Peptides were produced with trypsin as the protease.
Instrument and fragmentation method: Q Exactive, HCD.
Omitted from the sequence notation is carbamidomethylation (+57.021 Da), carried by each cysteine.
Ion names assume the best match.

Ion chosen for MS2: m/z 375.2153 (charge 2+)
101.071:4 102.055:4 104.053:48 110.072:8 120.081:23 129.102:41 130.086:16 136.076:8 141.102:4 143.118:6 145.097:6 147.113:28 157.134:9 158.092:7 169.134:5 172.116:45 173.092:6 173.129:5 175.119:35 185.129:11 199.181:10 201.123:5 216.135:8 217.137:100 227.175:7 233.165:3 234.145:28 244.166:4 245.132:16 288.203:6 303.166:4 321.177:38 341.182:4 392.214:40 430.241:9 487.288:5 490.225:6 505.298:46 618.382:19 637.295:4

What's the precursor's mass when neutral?
M = (m/z − 1.00728) × 2 = 748.416 Da.

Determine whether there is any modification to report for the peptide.
The answer is no.

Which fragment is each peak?
217.137 = a2+, 104.053 = imm(M), 505.298 = y5+, 129.102 = y1-H2O+, 392.214 = y4+, 321.177 = y3+, 234.145 = y2+, 147.113 = y1+, 618.382 = y6+, 130.086 = y1-NH3+, 245.132 = b2+, 185.129 = internal IA, 199.181 = internal LI-CO, 157.134 = internal IA-CO, 216.135 = y2-H2O+, 227.175 = internal LI, 487.288 = y5-H2O+, 303.166 = y3-H2O+

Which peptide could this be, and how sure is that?
MLIASSK, high

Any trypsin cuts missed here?
None present.

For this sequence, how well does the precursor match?
With a calculated m/z of 375.2149, the error comes to +1.0 ppm.

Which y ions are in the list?
y1, y2, y3, y4, y5 and y6.

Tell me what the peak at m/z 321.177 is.
Peak m/z 321.177 -> y3+: the last 3 residues (SSK), charge 1+.